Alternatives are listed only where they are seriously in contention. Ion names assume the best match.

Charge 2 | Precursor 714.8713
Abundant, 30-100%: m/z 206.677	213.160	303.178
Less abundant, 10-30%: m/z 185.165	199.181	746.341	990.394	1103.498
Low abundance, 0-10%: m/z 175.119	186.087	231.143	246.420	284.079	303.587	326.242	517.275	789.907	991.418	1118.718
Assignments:
- y1 +R, 175.119
- y2 +Q, 303.178
- y4 +VD, 517.275
- y7 +GGD, 746.341
- y9 +DE, 990.394
- y10 +I, 1103.498
- b2 +VL, 213.160
- b3 +I, 326.242
- a2, 185.165
Leading candidate: VLIIDEGGDVDQR
P(correct): 99%
Next best: none in contention
PTMs: none
Elemental formula: C60H101N17O23
Calculated mass: 1427.7256 Da
Precursor mass error: +1.7 ppm
Bonds covered: 7 of 12
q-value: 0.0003
Source protein: Oxidoreductase (PF0276, Q8U421)
Position in protein: 30-42
Neutral mass: 1427.728 Da

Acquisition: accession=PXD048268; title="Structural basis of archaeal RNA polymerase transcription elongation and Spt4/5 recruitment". The sample derives from Pyrococcus furiosus. The sample: strain: HisOnly; material: His-tag affinity eluate from cell lysate; genotype: plasmid expressing 6xHis-tag only; treatment: pulldown bait: His-tag only (control); time: 12 hours growth; medium: half-strength SME with yeast extract, peptone, pyruvate; setting: 95 °C, anaerobic. The digest was prepared with trypsin. Spectra from Q Exactive HF.